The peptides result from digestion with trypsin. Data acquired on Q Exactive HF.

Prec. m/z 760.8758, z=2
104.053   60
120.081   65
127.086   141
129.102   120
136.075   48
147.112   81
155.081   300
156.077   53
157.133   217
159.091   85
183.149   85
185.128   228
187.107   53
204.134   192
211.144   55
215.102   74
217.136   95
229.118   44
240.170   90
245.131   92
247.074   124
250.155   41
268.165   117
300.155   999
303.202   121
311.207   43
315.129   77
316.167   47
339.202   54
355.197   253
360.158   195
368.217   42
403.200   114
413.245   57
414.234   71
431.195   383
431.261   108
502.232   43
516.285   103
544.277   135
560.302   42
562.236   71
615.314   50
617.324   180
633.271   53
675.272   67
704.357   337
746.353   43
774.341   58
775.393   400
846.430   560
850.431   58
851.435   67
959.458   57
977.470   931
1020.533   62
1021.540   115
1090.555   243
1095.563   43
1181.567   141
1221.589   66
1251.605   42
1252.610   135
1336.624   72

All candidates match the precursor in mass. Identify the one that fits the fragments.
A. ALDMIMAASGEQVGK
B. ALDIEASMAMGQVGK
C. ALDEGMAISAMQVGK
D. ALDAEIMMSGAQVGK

ALDMIMAASGEQVGK, choice A.

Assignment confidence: almost certain, 99%
Annotation: Imm-M at 104.053, y1-18 at 129.102, y1 at 147.112, a2 at 157.133, b2 at 185.128, y2-17 at 187.107, y2 at 204.134, internal-MI-28 at 217.136, internal-LD at 229.118, internal-MI at 245.131, internal-DM at 247.074, b3 at 300.155, y3 at 303.202, internal-GEQ at 315.129, internal-IMA at 316.167, internal-LDM at 360.158, a4 at 403.200, y4-17 at 414.234, b4 at 431.195, y4 at 431.261, a5 at 516.285, b5 at 544.277, y5 at 560.302, y6 at 617.324, y7 at 704.357, b7 at 746.353, y8 at 775.393, y9 at 846.430, y10-18 at 959.458, y10 at 977.470, y11 at 1090.555, y12 at 1221.589, y13 at 1336.624